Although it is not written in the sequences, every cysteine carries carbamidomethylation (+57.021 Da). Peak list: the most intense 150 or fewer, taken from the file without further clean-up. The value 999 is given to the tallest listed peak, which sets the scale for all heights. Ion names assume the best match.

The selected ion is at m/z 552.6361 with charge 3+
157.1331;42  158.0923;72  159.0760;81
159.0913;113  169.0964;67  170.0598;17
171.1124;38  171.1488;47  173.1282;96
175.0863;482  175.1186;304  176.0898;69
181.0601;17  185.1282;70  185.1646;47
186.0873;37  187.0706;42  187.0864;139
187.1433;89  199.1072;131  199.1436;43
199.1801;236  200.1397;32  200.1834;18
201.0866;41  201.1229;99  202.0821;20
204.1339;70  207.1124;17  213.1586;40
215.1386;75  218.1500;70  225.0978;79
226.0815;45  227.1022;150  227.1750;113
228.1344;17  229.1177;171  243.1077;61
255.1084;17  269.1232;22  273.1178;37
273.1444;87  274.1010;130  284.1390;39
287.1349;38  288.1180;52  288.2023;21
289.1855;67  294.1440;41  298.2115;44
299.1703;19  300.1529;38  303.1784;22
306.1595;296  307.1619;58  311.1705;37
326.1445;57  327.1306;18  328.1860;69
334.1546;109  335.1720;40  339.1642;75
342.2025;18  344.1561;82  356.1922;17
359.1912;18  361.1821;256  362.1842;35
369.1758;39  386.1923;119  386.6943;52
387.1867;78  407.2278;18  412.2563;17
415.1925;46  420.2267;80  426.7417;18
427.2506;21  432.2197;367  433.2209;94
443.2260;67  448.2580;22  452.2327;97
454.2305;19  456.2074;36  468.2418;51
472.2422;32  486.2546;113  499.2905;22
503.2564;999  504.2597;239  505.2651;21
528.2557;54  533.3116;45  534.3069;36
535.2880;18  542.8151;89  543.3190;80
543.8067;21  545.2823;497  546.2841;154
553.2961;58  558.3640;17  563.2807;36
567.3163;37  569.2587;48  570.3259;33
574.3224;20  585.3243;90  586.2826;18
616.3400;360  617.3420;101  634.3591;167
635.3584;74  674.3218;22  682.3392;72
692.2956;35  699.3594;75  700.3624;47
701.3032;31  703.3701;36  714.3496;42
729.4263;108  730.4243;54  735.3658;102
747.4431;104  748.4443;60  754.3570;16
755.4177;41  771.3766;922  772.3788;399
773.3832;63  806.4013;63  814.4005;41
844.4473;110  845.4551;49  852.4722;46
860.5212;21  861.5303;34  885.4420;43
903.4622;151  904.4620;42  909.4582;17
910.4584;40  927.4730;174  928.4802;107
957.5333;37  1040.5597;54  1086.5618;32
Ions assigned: 175.1186 y1; 361.1821 y3; 432.2197 y4; 503.2564 y5; 616.3400 y6; 729.4263 y7; 844.4473 y8; 957.5333 y9; 227.1750 b2; 298.2115 b3; 412.2563 b4; 499.2905 b5; 570.3259 b6; 699.3594 b7; 927.4730 b9; 1040.5597 b10; 158.0923 y1-NH3; 287.1349 y2-NH3; 344.1561 y3-NH3; 415.1925 y4-NH3; 682.3392 b7-NH3; 909.4582 b9-H2O; 199.1801 a2; 255.1084 internal-ANS-H2O; 273.1178 internal-ANS; 288.1180 internal-SAE; 299.1703 internal-IAN; 342.2025 internal-LDL; 200.1834 a2 M+1; 362.1842 y3 M+1; 433.2209 y4 M+1; 504.2597 y5 M+1; 505.2651 y5 M+2; 617.3420 y6 M+1; 700.3624 b7 M+1; 730.4243 y7 M+1; 845.4551 y8 M+1; 928.4802 b9 M+1
Peptide call: LIANSAELDLIAAGER
P(correct): 0.99
Formula: C71H122N20O25
Theoretical neutral mass: 1654.8890 Da
Precursor error: -1.5 ppm
Explained intensity: 34%
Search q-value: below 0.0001
Precursor neutral mass: 1654.886 Da
Stretches of unproven order: G14-E15
Probably mixed in: QNLLTLMAAK [z=2] - 218.1500 y2; 243.1077 b2; 289.1855 y3; 356.1922 b3; 420.2267 y4; 533.3116 y5; 634.3591 y6; 747.4431 y7; 860.5212 y8

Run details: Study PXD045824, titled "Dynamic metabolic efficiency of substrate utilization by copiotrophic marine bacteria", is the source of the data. The study's record names Alteromonas macleodii and Ruegeria pomeroyi DSS-3. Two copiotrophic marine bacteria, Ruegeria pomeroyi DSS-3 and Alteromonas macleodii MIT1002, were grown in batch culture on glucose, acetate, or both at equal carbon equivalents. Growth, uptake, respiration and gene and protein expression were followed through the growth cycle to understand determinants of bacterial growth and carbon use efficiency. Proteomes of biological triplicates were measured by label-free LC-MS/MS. The sample: strain: DSS-3; material: cells; medium: acetate. Digestion protease: trypsin. Acquired on Orbitrap Fusion.